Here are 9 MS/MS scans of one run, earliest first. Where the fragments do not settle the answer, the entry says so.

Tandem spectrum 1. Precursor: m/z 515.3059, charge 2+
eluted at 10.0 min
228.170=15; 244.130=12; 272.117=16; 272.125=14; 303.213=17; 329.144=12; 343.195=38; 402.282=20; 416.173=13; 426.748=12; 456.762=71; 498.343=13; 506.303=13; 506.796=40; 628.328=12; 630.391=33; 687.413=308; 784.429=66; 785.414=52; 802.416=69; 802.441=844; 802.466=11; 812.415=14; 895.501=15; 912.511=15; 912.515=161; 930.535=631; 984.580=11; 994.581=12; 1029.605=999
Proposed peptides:
- VKDGDLVKR (99%)
Theoretical neutral mass: 1028.5978 Da
Error: -0.6 ppm
Species: Caulobacter vibrioides
Order not shown by the fragments: D5-L6, K8-R9
Labelled peaks: 1029.61 = prec | 802.44 = y7 | 930.54 = y8 | 687.41 = y6 | 456.76 = y8-H2O++ | 784.43 = y7-H2O | 785.41 = y7-NH3 | 506.80 = prec-NH3++ | 343.20 = b3 | 630.39 = y5 | 402.28 = y3 | 303.21 = y2 | 228.17 = b2 | 416.17 = KDGD internal | 506.30 = prec-H2O++ | 498.34 = y4-NH3 | 244.13 = KD internal | 628.33 = b6

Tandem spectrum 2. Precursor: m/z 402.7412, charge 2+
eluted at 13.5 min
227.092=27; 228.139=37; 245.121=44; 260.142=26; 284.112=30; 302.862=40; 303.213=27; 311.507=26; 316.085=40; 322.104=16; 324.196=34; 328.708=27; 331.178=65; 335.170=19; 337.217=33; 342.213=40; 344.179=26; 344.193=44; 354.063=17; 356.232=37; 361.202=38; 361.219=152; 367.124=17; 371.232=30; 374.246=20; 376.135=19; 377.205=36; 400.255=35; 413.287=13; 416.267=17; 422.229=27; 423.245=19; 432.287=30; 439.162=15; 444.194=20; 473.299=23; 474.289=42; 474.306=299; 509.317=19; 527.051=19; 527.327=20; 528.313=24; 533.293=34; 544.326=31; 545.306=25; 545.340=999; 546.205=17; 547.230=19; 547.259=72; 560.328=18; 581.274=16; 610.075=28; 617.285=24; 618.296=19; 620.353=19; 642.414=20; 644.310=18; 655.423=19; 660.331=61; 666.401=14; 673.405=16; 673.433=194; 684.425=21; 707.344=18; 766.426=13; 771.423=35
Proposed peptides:
- MKALVSR (99%)
Theoretical neutral mass: 803.4687 Da
Error: -1.1 ppm
Species: Caulobacter vibrioides
Order not shown by the fragments: V5-R7
Labelled peaks: 545.34 = y5 | 474.31 = y4 | 673.43 = y6 | 361.22 = y3 | 331.18 = b3 | 245.12 = y2-NH3 | 344.19 = y3-NH3 | 337.22 = y6++ | 328.71 = y6-NH3++ | 260.14 = b2 | 528.31 = y5-NH3 | 527.33 = y5-H2O | 655.42 = y6-H2O

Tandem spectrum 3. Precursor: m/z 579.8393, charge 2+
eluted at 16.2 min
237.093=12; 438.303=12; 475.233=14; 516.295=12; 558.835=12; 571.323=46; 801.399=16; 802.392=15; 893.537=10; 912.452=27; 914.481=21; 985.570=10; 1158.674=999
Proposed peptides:
- KVLGGRFPER (60%)
Labelled peaks: 1158.67 = prec | 571.32 = prec-NH3++ | 914.48 = y8-NH3 | 801.40 = y7-NH3

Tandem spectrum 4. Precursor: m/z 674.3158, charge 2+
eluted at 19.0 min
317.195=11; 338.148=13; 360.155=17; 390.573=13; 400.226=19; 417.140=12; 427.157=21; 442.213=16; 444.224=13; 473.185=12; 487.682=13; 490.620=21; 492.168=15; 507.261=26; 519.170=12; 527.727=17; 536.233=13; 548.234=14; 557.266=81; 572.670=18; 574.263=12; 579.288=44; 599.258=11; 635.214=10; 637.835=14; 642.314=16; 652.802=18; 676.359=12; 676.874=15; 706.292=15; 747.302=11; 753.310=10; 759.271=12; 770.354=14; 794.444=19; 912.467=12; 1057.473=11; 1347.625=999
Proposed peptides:
- LGDRDPDFDAAR (90%)
Theoretical neutral mass: 1346.6215 Da
Error: -3.3 ppm
Species: Caulobacter vibrioides
Order not shown by the fragments: L1-D5, P6-D7, F8-D9, A10-R12
Labelled peaks: 1347.63 = prec | 557.27 = b5 | 579.29 = y5 | 317.20 = y3

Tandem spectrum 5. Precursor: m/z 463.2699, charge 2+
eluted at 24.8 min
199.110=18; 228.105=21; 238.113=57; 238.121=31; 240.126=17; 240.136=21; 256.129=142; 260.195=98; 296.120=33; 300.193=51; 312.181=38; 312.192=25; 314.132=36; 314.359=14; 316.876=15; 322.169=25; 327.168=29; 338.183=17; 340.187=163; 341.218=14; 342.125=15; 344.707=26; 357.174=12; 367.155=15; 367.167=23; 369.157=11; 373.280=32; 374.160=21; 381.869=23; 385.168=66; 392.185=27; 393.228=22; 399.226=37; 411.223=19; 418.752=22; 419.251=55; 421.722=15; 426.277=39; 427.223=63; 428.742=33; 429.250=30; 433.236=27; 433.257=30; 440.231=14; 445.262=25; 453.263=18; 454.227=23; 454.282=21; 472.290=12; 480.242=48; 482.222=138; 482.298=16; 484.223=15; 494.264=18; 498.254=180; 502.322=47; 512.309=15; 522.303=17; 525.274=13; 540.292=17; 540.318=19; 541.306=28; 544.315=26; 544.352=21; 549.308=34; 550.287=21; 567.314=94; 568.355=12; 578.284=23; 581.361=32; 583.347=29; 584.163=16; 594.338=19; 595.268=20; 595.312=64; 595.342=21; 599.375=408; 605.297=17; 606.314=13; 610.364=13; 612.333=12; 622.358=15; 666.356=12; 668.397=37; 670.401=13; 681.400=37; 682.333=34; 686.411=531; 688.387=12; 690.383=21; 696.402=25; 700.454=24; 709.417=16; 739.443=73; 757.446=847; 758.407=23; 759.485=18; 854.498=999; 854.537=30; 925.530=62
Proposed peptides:
- APASPELLK (99%)
Theoretical neutral mass: 924.5280 Da
Error: -3.0 ppm
Species: Caulobacter vibrioides
Order not shown by the fragments: L8-K9
Labelled peaks: 854.50 = y8 | 757.45 = y7 | 686.41 = y6 | 599.38 = y5 | 340.19 = PEL internal | 256.13 = PAS internal | 482.22 = PASPE internal | 260.20 = y2 | 739.44 = y7-H2O | 595.31 = PASPEL internal | 427.22 = SPEL internal | 300.19 = y5++ | 502.32 = y4 | 668.40 = y6-H2O | 314.13 = SPE internal | 581.36 = y5-H2O | 373.28 = y3 | 238.12 = PAS-H2O internal | 327.17 = b4 | 418.75 = y8-H2O++ | 240.14 = b3 | 666.36 = b7

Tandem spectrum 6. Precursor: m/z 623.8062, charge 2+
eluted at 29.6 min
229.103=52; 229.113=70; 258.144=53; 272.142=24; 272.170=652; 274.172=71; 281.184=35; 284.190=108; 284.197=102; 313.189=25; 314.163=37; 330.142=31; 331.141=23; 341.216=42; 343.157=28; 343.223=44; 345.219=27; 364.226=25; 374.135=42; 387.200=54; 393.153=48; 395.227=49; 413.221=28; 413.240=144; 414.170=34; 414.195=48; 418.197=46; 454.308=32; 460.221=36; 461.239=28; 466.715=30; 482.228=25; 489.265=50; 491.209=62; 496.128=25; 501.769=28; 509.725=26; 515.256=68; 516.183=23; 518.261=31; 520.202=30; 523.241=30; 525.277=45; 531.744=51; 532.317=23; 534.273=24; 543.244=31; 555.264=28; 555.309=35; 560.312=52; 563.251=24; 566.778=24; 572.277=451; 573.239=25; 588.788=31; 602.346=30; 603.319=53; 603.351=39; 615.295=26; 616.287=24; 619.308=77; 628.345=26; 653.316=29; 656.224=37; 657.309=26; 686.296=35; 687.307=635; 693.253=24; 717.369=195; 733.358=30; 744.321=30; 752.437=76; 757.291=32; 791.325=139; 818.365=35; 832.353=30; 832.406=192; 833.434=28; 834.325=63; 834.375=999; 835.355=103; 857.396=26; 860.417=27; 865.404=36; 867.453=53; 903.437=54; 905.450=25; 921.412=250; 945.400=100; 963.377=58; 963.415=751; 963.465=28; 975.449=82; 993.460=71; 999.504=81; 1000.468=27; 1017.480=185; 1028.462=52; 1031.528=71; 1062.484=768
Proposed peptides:
- IDALGGADFPDR (80%)
Labelled peaks: 834.38 = y8 | 413.24 = b4 | 387.20 = y3 | 395.23 = b4-H2O | 860.42 = b9 | 615.30 = prec-NH3++ | 534.27 = y4

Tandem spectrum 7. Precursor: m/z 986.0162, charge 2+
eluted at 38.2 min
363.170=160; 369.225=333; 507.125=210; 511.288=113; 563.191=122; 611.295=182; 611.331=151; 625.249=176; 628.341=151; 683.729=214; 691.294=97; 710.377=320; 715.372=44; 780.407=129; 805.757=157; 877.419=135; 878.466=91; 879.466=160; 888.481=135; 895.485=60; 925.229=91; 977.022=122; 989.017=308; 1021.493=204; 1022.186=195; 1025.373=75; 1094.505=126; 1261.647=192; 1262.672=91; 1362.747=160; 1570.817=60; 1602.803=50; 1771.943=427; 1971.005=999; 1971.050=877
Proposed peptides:
- AQPSNIVGEVVPNPAEPPR (60%)
Labelled peaks: 1771.94 = y17 | 369.23 = y3 | 710.38 = b7 | 1261.65 = y12 | 780.41 = y7 | 977.02 = prec-H2O++ | 511.29 = PSNIV internal | 1570.82 = y15-NH3 | 1602.80 = b16

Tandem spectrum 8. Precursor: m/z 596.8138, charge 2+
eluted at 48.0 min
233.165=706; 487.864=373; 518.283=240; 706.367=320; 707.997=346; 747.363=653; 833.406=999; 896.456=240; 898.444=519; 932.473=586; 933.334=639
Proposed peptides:
- FIVEWLEEK (90%)
Theoretical neutral mass: 1191.6176 Da
Error: -3.8 ppm
Species: Caulobacter vibrioides
Order not shown by the fragments: F1-I2, E4-W5, L6-K9
Labelled peaks: 833.41 = y6 | 233.17 = a2 | 932.47 = y7 | 518.28 = y4

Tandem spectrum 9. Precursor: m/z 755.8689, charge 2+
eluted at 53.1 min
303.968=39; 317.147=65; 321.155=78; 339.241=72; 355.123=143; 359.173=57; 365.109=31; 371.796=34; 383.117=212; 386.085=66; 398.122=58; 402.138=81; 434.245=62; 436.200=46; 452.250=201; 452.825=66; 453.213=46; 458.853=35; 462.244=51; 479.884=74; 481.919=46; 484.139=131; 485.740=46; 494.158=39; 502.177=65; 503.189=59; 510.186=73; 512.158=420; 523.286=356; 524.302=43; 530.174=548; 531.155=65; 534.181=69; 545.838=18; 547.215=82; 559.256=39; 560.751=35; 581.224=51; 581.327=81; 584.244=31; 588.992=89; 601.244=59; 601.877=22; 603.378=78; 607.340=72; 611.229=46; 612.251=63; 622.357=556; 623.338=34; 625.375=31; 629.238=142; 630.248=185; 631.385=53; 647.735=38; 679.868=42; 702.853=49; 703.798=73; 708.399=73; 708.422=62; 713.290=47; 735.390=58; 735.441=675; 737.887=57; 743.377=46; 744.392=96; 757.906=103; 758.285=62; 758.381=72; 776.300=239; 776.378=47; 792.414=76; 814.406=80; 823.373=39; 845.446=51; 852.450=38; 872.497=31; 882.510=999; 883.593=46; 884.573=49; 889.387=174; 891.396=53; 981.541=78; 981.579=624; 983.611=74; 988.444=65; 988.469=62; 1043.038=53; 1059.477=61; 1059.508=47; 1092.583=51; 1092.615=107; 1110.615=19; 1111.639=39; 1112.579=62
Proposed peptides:
- (pyro)-QDSSEVFLVATGFK (90%)
Theoretical neutral mass: 1509.7351 Da
Error: -7.9 ppm
Species: Caulobacter vibrioides
Order not shown by the fragments: Q1-S4, T11-K14
Labelled peaks: 882.51 = y8 | 735.44 = y7 | 981.58 = y9 | 622.36 = y6 | 530.17 = b5 | 512.16 = b5-H2O | 523.29 = y5 | 776.30 = b7 | 383.12 = b4-H2O | 452.25 = y4 | 889.39 = b8 | 629.24 = b6 | 1092.62 = y10-H2O | 502.18 = a5 | 434.25 = y4-H2O | 758.29 = b7-H2O | 988.47 = b9 | 601.24 = a6 | 1059.51 = b10 | 611.23 = b6-H2O | 1110.62 = y10

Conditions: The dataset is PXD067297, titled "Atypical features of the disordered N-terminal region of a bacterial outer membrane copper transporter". The material is from Caulobacter vibrioides NA1000. Conditions of this sample: strain: NA1000; medium: PYE. Proteolysis was carried out with trypsin. For these measurements the instrument was timsTOF Pro.